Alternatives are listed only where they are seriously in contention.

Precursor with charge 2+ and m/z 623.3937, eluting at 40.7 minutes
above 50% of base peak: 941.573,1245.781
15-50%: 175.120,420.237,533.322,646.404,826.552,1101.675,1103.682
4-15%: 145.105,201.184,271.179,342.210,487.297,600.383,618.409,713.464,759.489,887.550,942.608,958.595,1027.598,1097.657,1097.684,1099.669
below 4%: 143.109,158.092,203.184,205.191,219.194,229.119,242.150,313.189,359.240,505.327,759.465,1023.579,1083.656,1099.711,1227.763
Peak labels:
m/z 175.12: y1
m/z 359.24: y3
m/z 487.30: y4
m/z 600.38: y5
m/z 713.46: y6
m/z 826.55: y7
m/z 420.24: b1
m/z 533.32: b2
m/z 646.40: b3
m/z 759.49: b4
m/z 887.55: b5
m/z 958.60: b6
m/z 158.09: y1-NH3
m/z 271.18: y2-NH3
m/z 342.21: y3-NH3
m/z 941.57: b6-NH3
m/z 505.33: a2
m/z 618.41: a3
m/z 1245.78: precursor
m/z 242.15: int(LQ)
m/z 313.19: int(LQA)
Suggested sequence: (itraq8)-DLLLQALR
Estimated confidence: 99%
Modified residues: an iTRAQ 8-plex tag on the N-terminus; Calculated monoisotopic mass: 1244.7759 Da; Intensity explained: 77%; Cleavages seen: 7 of 7; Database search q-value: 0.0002; From protein: PYD and CARD domain containing (PYCARD, A0ABI7YZT8); Protein positions: 175-182; Neutral mass: 1244.773 Da; Residues the ladder does not order: none

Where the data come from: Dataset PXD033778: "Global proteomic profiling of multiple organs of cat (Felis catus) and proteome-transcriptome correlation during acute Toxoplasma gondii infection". Source organism: Felis catus. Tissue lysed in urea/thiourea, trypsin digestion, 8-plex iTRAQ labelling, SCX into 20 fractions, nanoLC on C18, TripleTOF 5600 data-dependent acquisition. Experimental condition: time: 7 days post-infection. Proteins were proteolysed with trypsin. Spectra were acquired on TripleTOF 5600.